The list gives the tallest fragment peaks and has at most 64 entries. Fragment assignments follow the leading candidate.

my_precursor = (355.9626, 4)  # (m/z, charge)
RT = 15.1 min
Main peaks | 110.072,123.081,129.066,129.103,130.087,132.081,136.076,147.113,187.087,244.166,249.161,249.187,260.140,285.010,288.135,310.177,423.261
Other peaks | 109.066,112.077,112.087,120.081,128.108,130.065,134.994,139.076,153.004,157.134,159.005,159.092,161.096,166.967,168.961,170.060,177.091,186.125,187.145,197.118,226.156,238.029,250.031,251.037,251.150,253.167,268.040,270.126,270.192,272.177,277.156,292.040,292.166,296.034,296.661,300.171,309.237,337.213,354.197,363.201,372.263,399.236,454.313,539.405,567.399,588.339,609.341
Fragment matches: 110.072 [imm H], 112.087 [imm R-NH3], 129.103 [y1-H2O], 130.087 [y1-NH3], 147.113 [y1], 226.156 [y2-H2O], 244.166 [y2], 354.197 [y6-H2O^2], 363.201 [y6^2], 372.263 [y3], 399.236 [b3], 454.313 [internal LRLA], 588.339 [y5]
Best candidate: (fo)-TLRLALHTDKPK [80%]
Observed mass: 1419.821 Da

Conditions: Sampled organism(s): Nitrospira moscoviensis. Experimental condition: strain: M-1; genome: NZ_CP011801.1; material: cells; medium: NOB mineral salts medium with nitrite; setting: membrane bioreactor, steady state; extract: membrane protein fraction (DDM solubilised). Digestion of the proteins employed trypsin. The mass spectrometer used for acquisition was Q Exactive.